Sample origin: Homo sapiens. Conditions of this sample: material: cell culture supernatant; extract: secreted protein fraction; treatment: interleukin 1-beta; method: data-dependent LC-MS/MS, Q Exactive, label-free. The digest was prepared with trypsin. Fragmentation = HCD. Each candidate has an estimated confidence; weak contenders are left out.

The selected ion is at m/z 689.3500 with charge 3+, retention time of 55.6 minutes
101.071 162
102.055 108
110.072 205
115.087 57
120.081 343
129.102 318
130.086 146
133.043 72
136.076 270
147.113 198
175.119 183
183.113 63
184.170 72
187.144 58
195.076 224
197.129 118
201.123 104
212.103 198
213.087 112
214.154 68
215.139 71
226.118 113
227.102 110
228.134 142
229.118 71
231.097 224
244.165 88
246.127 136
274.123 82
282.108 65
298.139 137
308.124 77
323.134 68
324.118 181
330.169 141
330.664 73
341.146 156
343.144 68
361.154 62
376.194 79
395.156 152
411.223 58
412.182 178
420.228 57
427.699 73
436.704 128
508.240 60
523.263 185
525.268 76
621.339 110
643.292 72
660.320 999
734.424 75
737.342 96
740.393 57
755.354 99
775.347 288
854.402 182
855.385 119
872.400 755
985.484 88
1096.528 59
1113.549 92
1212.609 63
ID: NPEAITEVVQLPN(deam)HFSNR - very strong, 99%
Mods: deamidation on N13 | Error: +2.6 ppm | Intensity explained: 72% | Backbone bonds with an ion: 14 of 17 | Source protein: Stanniocalcin-1 (STC1, P52823) | Protein's organism: Homo sapiens | Measured neutral mass: 2065.028 Da
Peak assignments:
| m/z | ion |
|---|---|
| 101.071 | Imm-Q |
| 102.055 | Imm-E |
| 110.072 | Imm-H |
| 120.081 | Imm-F |
| 175.119 | y1 |
| 187.144 | internal-IT-28 |
| 195.076 | b2-17 |
| 197.129 | internal-IT-18 |
| 201.123 | internal-EV-28 |
| 212.103 | b2 |
| 213.087 | internal-PN(deam) |
| 215.139 | internal-IT |
| 227.102 | internal-PE |
| 228.134 | internal-VQ |
| 229.118 | internal-EV |
| 231.097 | internal-TE |
| 298.139 | internal-PEA |
| 323.134 | b3-18 |
| 324.118 | b3-17 |
| 330.169 | internal-TEV |
| 330.664 | y5^2 |
| 341.146 | b3 |
| 376.194 | y3 |
| 395.156 | b4-17 |
| 411.223 | internal-PEAI |
| 412.182 | b4 |
| 427.699 | y7-18^2 |
| 436.704 | y7^2 |
| 508.240 | b5-17 |
| 523.263 | y4 |
| 525.268 | b5 |
| 643.292 | y5-17 |
| 660.320 | y5 |
| 737.342 | b7-18 |
| 755.354 | b7 |
| 775.347 | y6 |
| 872.400 | y7 |
| 985.484 | y8 |
| 1113.549 | y9 |
| 1212.609 | y10 |